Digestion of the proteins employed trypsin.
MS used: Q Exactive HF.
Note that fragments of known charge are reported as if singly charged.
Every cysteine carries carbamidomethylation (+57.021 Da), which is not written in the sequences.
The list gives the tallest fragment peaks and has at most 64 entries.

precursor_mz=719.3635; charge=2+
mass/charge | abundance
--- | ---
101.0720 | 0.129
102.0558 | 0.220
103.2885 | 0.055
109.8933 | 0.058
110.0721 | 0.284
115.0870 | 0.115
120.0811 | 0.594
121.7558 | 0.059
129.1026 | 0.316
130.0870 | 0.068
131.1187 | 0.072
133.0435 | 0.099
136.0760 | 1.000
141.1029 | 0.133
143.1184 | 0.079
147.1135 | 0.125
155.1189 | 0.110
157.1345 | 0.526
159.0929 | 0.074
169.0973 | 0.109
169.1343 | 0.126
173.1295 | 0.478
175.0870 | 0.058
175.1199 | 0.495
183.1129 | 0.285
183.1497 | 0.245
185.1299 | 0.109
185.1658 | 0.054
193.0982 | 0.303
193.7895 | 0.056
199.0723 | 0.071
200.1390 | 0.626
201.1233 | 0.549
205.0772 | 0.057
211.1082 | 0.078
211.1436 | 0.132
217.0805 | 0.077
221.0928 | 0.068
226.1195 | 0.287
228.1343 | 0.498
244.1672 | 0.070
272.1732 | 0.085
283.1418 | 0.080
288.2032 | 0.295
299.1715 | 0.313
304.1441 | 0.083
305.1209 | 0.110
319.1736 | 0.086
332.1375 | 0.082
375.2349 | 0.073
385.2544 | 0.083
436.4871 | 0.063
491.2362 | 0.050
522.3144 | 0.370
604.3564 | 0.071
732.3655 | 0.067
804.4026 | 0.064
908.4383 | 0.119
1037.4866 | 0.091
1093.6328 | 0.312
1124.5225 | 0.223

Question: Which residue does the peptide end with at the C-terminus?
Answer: Arginine, i.e. R.

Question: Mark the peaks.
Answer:
| m/z | ion |
|---|---|
| 175.1199 | y1 |
| 288.2032 | y2 |
| 375.2349 | y3 |
| 908.4383 | y7 |
| 1037.4866 | y8 |
| 1124.5225 | y9 |
| 201.1233 | b2 |
| 183.1129 | b2-H2O |
| 173.1295 | a2 |
| 101.0720 | imm. Q |
| 102.0558 | imm. E |
| 120.0811 | imm. F |

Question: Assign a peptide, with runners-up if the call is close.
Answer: LSLSEEEQFSLR (firm)

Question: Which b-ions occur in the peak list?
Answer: b2.

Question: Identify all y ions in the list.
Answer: y1, y2, y3, y7, y8 and y9.